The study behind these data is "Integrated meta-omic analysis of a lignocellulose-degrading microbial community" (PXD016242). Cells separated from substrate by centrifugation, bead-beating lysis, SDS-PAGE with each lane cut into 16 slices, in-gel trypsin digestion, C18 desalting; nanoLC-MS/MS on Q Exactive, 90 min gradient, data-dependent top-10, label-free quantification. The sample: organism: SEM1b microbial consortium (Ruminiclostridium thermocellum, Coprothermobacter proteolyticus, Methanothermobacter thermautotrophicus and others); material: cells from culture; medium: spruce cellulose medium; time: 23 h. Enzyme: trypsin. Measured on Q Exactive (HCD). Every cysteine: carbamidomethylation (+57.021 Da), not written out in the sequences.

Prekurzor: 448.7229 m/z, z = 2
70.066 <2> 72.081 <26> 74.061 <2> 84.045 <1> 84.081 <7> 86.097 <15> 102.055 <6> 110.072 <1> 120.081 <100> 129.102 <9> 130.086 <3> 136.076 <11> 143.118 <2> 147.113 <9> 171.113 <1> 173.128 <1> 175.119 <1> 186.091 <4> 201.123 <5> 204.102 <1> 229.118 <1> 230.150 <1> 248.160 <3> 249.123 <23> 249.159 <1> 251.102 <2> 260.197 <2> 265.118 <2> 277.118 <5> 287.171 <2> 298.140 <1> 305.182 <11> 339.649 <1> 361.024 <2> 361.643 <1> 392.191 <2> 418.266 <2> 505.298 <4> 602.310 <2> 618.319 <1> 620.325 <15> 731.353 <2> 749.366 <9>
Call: FEDSIGTK
Reliability: high
Modified residues: none
Elemental formula: C39H61N9O15
Theoretical neutral mass: 895.4287 Da
Mass error: +2.8 ppm
Intensity explained: 79%
Protein match: Phosphopentomutase (deoB, A3DD83)
Observed mass: 895.431 Da
Order not shown by the fragments: none
Peak assignments:
74.061	imm(T)
84.045	imm(E-H2O)
84.081	imm(K-NH3)
86.097	imm(L/I)
102.055	imm(E)
120.081	imm(F)
129.102	y1-H2O
130.086	y1-NH3
143.118	internal IG-CO
147.113	y1
171.113	internal IG
201.123	y4-NH3++
230.150	y2-H2O
248.160	y2
249.123	a2
277.118	b2
287.171	y3-H2O
305.182	y3
418.266	y4
505.298	y5
602.310	y6-H2O
620.325	y6
731.353	y7-H2O
749.366	y7